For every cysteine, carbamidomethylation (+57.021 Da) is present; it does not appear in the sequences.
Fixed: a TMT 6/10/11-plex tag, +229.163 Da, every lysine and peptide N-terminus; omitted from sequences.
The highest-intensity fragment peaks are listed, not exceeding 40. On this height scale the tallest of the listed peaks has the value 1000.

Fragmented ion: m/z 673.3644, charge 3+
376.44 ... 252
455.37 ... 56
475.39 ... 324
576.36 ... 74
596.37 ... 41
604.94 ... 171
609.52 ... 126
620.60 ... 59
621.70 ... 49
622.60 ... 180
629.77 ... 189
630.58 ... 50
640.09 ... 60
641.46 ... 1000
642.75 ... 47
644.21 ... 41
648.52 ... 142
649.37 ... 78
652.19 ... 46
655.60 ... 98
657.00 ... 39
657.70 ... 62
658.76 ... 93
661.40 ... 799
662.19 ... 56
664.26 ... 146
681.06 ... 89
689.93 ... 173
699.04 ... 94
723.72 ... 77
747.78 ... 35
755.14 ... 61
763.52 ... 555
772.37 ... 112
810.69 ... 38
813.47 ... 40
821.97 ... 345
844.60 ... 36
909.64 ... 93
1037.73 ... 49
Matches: {"QMSSFVQNGSTFVK": "very high"}
Elemental formula: C84[13C]8H146N20[15N]2O26S; Calculated mass: 2017.0708 Da; Backbone bonds with an ion: 6 of 13; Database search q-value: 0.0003; Source protein: Glycogen debranching enzyme (Agl, F8VPN4); Position in protein: 1025-1038; Order not shown by the fragments: Q1-V6, N8-S10
Fragment ions: 376.44 = y1 | 475.39 = y2 | 604.94 = y9(2+) or b9(2+) | 622.60 = y3 | 648.52 = b10(2+) | 689.93 = b11-18(2+) | 699.04 = b11(2+) | 723.72 = y4 | 763.52 = b12-18(2+) | 772.37 = b12(2+) | 821.97 = b13(2+) | 909.64 = b6 | 1037.73 = b7

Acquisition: The analysed material came from Mus musculus. Recorded for this sample: strain: Diversity Outbred; material: heart; mixed in run: 10 mice of ages 6, 12 and 18 months, both sexes. The digestion used trypsin. The instrument was Orbitrap Fusion, and the fragmentation method was CID. Fragments were measured at unit resolution, so match them within 0.5 m/z.